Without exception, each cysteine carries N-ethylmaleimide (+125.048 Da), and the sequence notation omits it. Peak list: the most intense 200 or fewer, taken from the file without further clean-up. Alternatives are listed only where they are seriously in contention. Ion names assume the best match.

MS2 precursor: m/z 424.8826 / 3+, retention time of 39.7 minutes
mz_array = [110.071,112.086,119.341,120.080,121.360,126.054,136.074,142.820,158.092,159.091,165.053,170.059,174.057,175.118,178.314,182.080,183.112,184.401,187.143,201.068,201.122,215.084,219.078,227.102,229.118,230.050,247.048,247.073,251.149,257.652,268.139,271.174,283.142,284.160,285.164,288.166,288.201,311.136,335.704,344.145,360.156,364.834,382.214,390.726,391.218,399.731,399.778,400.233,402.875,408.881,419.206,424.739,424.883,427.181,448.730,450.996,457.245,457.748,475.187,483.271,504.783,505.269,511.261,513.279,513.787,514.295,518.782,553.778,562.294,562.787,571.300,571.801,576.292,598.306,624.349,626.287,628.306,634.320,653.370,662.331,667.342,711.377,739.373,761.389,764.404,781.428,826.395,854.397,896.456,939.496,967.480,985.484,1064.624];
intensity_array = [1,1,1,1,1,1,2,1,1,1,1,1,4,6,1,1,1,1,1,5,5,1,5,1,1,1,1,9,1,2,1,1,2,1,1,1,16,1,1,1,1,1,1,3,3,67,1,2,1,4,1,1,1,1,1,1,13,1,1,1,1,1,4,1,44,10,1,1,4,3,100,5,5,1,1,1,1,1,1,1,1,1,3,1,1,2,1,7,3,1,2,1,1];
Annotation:
ion	m/z
imm R-NH3	112.086
y1-NH3+	158.092
y1+	175.118
int(DL-CO)	201.122
a2+	219.078
int(PE)	227.102
int(DL)	229.118
b2+	247.073
y4++	257.652
y2-NH3+	271.174
int(QR)	285.164
y2+	288.201
y5++	335.704
int(DLD)	344.145
b3+	360.156
y6-H2O++	390.726
y6-NH3++	391.218
y6++	399.731
y6++ isotope	400.233
precursor-NH3+++	419.206
precursor+++	424.883
y7-NH3++	448.730
y7++	457.245
y7++ isotope	457.748
b4+	475.187
y8-H2O++	504.783
y8-NH3++	505.269
int(QRPE)	511.261
int(LDQR)	513.279
y8++	513.787
y4+	514.295
y9-H2O++	562.294
y9-NH3++	562.787
y9++	571.300
y9++ isotope	571.801
y5-NH3+	653.370
y6-NH3+	781.428
y7-NH3+	896.456
Candidate peptides:
  MDLDQRPELR (confident, 99%)
Formula: C52H89N17O18S
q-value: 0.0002
Measured neutral mass: 1271.626 Da
Residues the ladder does not order: P7-E8

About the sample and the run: Species in the dataset: Yarrowia lipolytica and Rhodotorula toruloides. Experimental condition: strain: IFO0880; material: cells; method: label-free data-dependent acquisition, Orbitrap Fusion Lumos. Protease for the digest: trypsin. Dissociation method: HCD.